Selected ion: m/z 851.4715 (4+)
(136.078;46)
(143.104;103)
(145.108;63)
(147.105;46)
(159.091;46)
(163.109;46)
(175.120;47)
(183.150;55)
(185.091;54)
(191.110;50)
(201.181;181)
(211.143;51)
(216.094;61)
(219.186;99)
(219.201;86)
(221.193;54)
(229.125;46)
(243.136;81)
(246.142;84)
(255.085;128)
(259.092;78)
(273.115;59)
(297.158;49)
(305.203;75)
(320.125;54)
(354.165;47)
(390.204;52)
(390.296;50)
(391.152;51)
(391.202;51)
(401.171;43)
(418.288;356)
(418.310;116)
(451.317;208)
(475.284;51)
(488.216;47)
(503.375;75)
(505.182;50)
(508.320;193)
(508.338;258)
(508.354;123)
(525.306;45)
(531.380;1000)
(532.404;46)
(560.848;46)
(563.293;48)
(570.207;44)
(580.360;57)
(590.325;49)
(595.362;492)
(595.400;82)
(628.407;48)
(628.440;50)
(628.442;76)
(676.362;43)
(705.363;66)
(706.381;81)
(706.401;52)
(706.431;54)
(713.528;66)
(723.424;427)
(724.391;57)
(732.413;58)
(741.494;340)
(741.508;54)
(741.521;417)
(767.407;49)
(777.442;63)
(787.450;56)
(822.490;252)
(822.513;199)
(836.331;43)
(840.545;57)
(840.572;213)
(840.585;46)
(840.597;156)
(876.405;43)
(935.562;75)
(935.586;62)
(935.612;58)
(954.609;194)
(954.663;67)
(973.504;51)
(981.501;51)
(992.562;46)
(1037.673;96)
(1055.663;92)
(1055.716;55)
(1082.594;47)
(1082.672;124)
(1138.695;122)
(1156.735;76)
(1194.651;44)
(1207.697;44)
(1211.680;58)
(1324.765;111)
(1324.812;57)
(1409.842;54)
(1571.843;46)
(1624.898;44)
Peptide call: [iTRAQ8plex]-LLPIVNTTSSDSGAFDGVLEFLVQSGK[iTRAQ8plex] 99%
Modifications: an iTRAQ 8-plex tag on the N-terminus and an iTRAQ 8-plex tag on K27
Elemental formula: C139[13C]14H248N36[15N]2O48
Error: +0.7 ppm
Bonds covered: 16 of 26
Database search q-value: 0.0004
Peak assignments: LP-CO internal 183.150; LP internal 211.143; FDG internal 320.125; LEF internal 390.204; a1 390.296; b1 418.288; y1 451.317; y2 508.338; b2 531.380; y3 595.362; b3 628.440; y4-NH3 706.401; y4 723.424; y11-NH3++ 732.413; b4 741.521; y5 822.490; b5 840.585; y6 935.586; b7-H2O 1037.673; b7 1055.663; y7 1082.672; b8-H2O 1138.695; b8 1156.735; y8-NH3 1194.651; y8 1211.680; y9 1324.765; b13-H2O 1571.843

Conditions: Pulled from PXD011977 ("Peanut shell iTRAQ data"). Organism of origin: Arachis hypogaea. The sample: run type: fraction series; material: shell; extract: high-pH reversed-phase peptide fraction; itraq channels: mixed treatment conditions. Digested with trypsin. Instrument of acquisition: TripleTOF 5600.